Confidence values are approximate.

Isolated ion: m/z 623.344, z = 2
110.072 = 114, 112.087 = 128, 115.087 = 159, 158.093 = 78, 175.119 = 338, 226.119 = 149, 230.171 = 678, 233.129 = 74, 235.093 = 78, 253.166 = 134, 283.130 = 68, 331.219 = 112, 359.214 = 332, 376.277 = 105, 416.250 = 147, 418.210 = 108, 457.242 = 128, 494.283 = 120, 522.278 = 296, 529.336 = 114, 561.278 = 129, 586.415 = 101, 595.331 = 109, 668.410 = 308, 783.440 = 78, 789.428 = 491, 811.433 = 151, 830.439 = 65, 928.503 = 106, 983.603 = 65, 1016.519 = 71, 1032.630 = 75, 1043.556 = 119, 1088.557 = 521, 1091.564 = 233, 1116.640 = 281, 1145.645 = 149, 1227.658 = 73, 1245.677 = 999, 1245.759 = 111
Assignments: prec at 1245.677, tag ion at 230.171, b3-NH3 at 668.410, b1 at 416.250, imm. R-NH3 at 112.087, b2 at 529.336, y2 at 235.093, y7 at 830.439
Interpretation: (+229.16)-WIRPQTSE
Confidence in the match: strong, 90%
Formula: C53[13C]4H89N14[15N]O16 | Theoretical neutral mass: 1244.6716 Da | Share of listed intensity explained: 33% | Cleavages seen: 3 of 7 | Precursor neutral mass: 1244.673 Da | Order not shown by the fragments: R3-T6, S7-E8

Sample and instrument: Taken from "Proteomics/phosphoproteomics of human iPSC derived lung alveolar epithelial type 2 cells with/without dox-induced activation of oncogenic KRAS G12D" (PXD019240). organism=Homo sapiens. Experimental condition: strain: iPSC line with NKX2-1 GFP and SFTPC tdTomato reporters; material: iPSC-derived alveolar epithelial type 2 cells; genotype: doxycycline-inducible KRAS G12D in AAVS1; extract: whole proteome; tmt mix: doxycycline vs vehicle. Proteins were digested with trypsin. The instrument was Q Exactive HF-X. The software merged each recognised isotope cluster into one peak at charge 1.